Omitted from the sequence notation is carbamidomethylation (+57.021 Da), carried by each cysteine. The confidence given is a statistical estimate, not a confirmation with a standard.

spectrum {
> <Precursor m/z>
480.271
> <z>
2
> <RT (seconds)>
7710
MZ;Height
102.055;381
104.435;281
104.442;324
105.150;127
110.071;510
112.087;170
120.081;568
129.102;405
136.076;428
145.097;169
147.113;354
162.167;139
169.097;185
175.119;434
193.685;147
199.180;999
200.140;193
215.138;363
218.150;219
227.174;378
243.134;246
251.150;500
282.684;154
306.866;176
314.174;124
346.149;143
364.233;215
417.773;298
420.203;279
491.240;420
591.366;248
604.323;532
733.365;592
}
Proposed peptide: LLELAGGMR
Probability correct: 0.99
Modifications: none; Matched intensity: 40%; Cleavages seen: 5 of 8; Protein match: NADH-quinone oxidoreductase subunit F (nuoF, A0ABR4RLX1); Position in protein: 295-303; Observed mass: 958.527 Da; Stretches of unproven order: G6-M8
Marked peaks: 102.055: immonium E; 112.087: immonium R-NH3; 175.119: y(1); 199.180: a(2); 227.174: b(2); 314.174: int. ELA; 420.203: y(4); 491.240: y(5); 604.323: y(6); 733.365: y(7)

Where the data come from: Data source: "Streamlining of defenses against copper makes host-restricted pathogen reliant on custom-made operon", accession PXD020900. Sample origin: Bordetella bronchiseptica. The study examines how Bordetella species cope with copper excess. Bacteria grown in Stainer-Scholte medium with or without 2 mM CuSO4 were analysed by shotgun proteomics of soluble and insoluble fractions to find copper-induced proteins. Experimental condition: material: cells; medium: Stainer-Scholte medium. For digestion, trypsin was used. The peptides were measured on Q Exactive.